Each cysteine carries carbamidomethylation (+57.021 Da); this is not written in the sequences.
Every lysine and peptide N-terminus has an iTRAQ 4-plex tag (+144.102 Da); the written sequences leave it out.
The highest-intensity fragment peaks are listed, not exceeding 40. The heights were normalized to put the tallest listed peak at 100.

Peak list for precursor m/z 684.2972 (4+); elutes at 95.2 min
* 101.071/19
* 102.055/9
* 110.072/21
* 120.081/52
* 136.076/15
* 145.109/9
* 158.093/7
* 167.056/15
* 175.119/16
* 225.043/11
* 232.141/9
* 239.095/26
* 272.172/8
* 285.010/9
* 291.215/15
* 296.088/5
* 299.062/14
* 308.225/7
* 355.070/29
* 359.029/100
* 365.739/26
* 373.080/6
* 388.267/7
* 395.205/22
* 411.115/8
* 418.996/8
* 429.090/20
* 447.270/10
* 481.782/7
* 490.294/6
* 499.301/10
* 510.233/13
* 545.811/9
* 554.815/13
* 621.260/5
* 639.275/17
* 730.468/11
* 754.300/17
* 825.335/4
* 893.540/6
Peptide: KVVDYS(ph)QFQESDDADEDYGR
Confidence: likely
Also possible: KVVDYSQFQES(ph)DDADEDYGR (unlikely)
Too few site-determining ions to place the modification firmly.
Taxon: Mus musculus
Ions assigned (top candidate):
* 175.12 = y1
* 232.14 = y2
* 395.21 = y3
* 510.23 = y4
* 639.28 = y5
* 754.30 = y6
* 825.34 = y7
* 308.23 = b3++
* 730.47 = b4
* 365.74 = b4++
* 893.54 = b5
* 447.27 = b5++
* 158.09 = y1-NH3
* 621.26 = y5-H2O
* 481.78 = b6-H3PO4++
* 545.81 = b7-H3PO4++
* 101.07 = Q immonium
* 102.06 = E immonium
* 120.08 = F immonium
* 136.08 = Y immonium
* 145.11 = tag ion

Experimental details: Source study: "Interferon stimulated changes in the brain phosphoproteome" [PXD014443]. In terms of species, the sample is from Mus musculus. Enzymatic digestion was performed using trypsin. The data come from Q Exactive.